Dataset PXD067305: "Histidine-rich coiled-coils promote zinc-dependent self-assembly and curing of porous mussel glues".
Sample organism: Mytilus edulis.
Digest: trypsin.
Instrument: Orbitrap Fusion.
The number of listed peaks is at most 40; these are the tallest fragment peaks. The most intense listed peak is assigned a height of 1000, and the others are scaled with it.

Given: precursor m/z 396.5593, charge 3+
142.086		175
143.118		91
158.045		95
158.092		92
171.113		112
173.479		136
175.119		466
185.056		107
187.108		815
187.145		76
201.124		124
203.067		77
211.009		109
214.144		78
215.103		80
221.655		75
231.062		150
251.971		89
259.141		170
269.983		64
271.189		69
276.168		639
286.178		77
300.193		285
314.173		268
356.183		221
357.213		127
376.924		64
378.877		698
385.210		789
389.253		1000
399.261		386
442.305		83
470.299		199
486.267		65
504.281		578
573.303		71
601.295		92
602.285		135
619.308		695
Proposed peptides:
1) LK[Carboxymethyl]VAVDDLTR | 0.70
2) something unlisted | 0.30
Neutral mass: 1186.656 Da
Identified fragments: 175.119: y1, 276.168: y2, 389.253: y3, 504.281: y4, 619.308: y5, 300.193: b2, 399.261: b3, 470.299: b4, 158.092: y1-NH3, 259.141: y2-NH3, 486.267: y4-H2O, 601.295: y5-H2O, 602.285: y5-NH3, 142.086: b2-NH3²⁺, 442.305: a4, 143.118: VA-CO internal, 171.113: VA internal, 187.108: VD-CO internal, 203.067: DD-CO internal, 215.103: VD internal, 231.062: DD internal, 286.178: K[Carboxymethyl]V internal, 357.213: K[Carboxymethyl]VA internal, 385.210: VAVD internal